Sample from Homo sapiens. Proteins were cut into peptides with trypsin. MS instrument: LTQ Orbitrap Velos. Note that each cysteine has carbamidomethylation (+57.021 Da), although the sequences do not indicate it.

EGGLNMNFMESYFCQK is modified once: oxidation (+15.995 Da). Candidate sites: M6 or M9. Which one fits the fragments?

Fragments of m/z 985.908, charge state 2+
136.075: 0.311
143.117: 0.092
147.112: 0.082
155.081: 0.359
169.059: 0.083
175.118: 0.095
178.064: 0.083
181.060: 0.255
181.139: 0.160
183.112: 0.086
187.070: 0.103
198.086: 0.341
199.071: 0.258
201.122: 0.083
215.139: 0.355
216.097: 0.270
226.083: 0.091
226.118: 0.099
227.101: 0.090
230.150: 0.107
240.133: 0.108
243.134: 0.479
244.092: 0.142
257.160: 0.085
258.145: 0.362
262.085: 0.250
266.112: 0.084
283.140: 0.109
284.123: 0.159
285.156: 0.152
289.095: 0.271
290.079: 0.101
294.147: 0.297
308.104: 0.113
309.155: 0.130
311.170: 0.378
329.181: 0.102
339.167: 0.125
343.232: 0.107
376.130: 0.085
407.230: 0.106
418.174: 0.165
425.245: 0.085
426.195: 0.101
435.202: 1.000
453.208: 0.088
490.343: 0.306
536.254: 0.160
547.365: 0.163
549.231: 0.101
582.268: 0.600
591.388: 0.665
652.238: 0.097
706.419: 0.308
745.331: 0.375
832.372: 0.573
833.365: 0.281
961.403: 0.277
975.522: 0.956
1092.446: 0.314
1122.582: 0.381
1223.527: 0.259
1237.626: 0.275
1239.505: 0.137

The modification is assigned to M6: EGGLNM[+15.9949]NFMESYFCQK. The modification must be on M6, not on M9, to fit y8 at 1092.446 and y9 at 1239.505.

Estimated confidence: 99%
Labelled peaks: 147.11: y1; 435.20: y3; 582.27: y4; 745.33: y5; 961.40: y7; 1092.45: y8; 1239.51: y9; 187.07: b2; 244.09: b3; 257.16: y2-H2O; 258.15: y2-NH3; 418.17: y3-NH3; 169.06: b2-H2O; 226.08: b3-H2O; 339.17: b4-H2O; 453.21: b5-H2O; 216.10: a3; 285.16: int(GLN); 376.13: int(NM[+15.9949]N); 136.08: Imm-Y